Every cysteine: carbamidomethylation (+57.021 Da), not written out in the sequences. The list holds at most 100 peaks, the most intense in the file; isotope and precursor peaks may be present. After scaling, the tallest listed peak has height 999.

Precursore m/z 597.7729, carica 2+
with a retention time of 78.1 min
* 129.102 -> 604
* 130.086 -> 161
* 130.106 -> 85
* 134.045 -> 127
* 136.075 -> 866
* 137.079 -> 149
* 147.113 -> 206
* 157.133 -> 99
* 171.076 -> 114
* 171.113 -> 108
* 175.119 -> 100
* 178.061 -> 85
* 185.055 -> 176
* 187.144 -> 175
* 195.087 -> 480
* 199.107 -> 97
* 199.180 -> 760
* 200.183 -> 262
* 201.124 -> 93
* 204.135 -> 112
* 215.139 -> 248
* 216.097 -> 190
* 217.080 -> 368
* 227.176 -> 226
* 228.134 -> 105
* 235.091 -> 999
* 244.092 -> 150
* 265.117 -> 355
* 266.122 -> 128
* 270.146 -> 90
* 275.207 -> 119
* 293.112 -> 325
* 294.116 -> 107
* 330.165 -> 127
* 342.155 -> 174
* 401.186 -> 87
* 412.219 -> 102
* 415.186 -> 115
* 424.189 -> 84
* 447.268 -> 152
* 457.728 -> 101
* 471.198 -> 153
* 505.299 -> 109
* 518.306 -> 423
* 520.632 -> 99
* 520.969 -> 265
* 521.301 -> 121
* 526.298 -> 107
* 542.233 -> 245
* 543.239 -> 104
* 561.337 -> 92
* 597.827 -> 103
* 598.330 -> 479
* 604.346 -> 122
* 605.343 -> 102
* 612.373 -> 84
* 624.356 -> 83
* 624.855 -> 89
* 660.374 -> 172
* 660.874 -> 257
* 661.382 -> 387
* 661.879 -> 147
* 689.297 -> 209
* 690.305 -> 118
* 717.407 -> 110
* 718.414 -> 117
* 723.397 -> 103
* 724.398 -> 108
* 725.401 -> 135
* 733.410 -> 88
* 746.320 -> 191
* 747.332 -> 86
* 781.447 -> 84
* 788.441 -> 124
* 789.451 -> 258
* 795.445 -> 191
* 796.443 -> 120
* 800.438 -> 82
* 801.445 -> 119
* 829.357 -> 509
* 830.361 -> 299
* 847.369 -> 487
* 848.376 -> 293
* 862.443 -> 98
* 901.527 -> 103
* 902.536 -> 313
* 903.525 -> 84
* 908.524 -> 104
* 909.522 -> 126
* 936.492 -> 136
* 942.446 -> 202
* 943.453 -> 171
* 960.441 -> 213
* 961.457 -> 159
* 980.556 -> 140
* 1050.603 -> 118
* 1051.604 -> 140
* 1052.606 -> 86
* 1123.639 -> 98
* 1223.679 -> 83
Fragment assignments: y1 at 134.05; b2 at 195.09; y2-H2O at 217.08; y2 at 235.09; y3-H2O at 330.17; b3 at 342.16; b8-H2O++ at 415.19; b8++ at 424.19; b4 at 471.20; b5 at 542.23; b5 isotope at 543.24; b6 at 689.30; b6 isotope at 690.31; b7 at 746.32; b8-H2O at 829.36; b8-H2O isotope at 830.36; b8 at 847.37; b8 isotope at 848.38; b9-H2O at 942.45; b9-H2O isotope at 943.45; b9 at 960.44
Proposed sequence: GHFEAFGTLTD - secure
Modified residues: none | Calculated monoisotopic mass: 1193.5353 Da | Mass error: -3.4 ppm | Share of listed intensity explained: 30% | Protein: Heterogeneous nuclear ribonucleoprotein A0 (A0A8C2LJU2) | Location: 25-35 | Precursor neutral mass: 1193.531 Da | Termini: one end was not made by the enzyme | Order taken from the database: G1-H2

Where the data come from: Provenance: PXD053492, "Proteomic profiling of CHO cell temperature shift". Sample: Cricetulus griseus. The sample: strain: CHO-K1 (monoclonal antibody producing); material: cells; medium: SFM-II; treatment: 37 °C (no shift). Protease used: trypsin. Recorded with HCD fragmentation (instrument: Orbitrap Eclipse).